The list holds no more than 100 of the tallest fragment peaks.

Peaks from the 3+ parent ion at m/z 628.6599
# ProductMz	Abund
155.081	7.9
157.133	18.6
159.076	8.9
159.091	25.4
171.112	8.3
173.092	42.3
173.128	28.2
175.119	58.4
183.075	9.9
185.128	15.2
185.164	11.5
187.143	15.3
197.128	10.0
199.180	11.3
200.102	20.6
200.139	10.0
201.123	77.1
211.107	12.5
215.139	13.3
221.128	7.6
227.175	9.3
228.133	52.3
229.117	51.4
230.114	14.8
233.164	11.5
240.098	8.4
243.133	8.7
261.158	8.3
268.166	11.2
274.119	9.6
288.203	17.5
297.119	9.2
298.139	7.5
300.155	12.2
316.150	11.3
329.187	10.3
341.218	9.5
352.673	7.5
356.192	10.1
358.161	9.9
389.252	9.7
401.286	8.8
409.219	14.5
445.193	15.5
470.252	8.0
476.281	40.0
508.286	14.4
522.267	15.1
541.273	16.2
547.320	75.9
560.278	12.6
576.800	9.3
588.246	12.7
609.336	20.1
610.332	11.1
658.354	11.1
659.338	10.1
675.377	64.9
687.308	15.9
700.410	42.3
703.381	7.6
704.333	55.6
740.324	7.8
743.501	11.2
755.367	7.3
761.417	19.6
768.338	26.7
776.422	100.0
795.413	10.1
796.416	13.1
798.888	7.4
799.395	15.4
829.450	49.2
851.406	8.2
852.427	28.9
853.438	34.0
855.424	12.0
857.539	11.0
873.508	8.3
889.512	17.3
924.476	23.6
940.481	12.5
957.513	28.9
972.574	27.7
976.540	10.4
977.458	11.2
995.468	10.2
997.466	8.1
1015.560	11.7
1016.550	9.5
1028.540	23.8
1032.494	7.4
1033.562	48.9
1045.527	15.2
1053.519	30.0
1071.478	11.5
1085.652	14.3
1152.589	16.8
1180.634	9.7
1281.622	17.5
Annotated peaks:
175.12	y1
288.20	y2
389.25	y3
476.28	y4
547.32	y5
675.38	y6
776.42	y7
889.51	y8
976.54	y9
1033.56	y10
1180.63	y11
228.13	b2
356.19	b3
541.27	b5
704.33	b6
851.41	b7
995.47	b9
658.35	y6-NH3
329.19	y6-H2O^2+
1015.56	y10-H2O
1016.55	y10-NH3
508.29	y10-H2O^2+
211.11	b2-NH3
409.22	b4-H2O
687.31	b6-NH3
977.46	b9-H2O
200.14	a2
Best match: VQQANYFGSLTQASTIR
Confidence: 99%
Chemical formula: C82H130N24O27; Precursor mass error: +2.2 ppm; Share of listed intensity explained: 38%; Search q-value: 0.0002; Observed mass: 1882.958 Da; Stretches of unproven order: V1-Q2, A4-N5

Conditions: Biological source: Nicotiana benthamiana. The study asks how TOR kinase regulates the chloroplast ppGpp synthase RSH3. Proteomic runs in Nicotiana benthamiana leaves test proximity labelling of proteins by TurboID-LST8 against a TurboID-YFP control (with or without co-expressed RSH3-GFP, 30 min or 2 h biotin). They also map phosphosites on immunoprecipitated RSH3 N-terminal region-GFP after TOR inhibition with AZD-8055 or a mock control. Agroinfiltrated leaves; biotin-labelled proteins enriched on streptavidin beads, or GFP-fusions immunoprecipitated with anti-GFP nanobody beads; on-bead or S-trap trypsin digestion; C18 nanoLC, Q Exactive Plus positive mode, top-10 DDA. Sample details: material: leaf; treatment: biotin labelling; time: 30 min; extract: streptavidin enrichment of biotinylated proteins. Digestion enzyme: trypsin. Fragmentation | HCD.